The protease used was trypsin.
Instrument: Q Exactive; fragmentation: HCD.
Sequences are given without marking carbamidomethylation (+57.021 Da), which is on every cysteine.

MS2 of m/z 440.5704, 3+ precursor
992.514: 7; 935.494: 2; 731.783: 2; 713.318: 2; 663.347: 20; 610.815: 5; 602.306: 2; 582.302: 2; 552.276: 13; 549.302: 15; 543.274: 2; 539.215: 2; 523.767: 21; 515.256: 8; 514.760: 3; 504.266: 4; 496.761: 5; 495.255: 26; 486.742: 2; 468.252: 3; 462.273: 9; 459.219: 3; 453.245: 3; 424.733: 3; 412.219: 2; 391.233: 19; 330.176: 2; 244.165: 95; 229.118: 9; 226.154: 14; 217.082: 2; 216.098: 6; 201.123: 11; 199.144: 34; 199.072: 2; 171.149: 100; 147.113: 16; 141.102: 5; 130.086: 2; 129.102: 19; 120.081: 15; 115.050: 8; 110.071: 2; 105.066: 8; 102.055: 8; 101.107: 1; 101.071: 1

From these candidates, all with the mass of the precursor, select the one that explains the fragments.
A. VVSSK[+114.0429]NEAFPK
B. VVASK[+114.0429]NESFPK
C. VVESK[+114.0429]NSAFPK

C
The b and y ion matches total 6 for A, 5 for B and 11 for C.

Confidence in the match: near certain, 99%
Labelled peaks: 101.11 -> imm K; 102.06 -> imm E; 120.08 -> imm F; 129.10 -> y1-18; 130.09 -> y1-17; 147.11 -> y1; 171.15 -> a2; 199.07 -> internal-ES-18; 199.14 -> b2; 201.12 -> internal-VE-28; 217.08 -> internal-ES; 226.15 -> y2-18; 229.12 -> internal-VE; 244.17 -> y2; 330.18 -> internal-SK[+114.0429]; 391.23 -> y3; 453.25 -> y7(2+); 459.22 -> internal-ESK[+114.0429]; 462.27 -> y4; 496.76 -> y8(2+); 515.26 -> internal-K[+114.0429]NSA; 549.30 -> y5; 552.28 -> y9-18(2+); 602.31 -> y10-17(2+); 610.82 -> y10(2+); 663.35 -> y6; 992.51 -> y8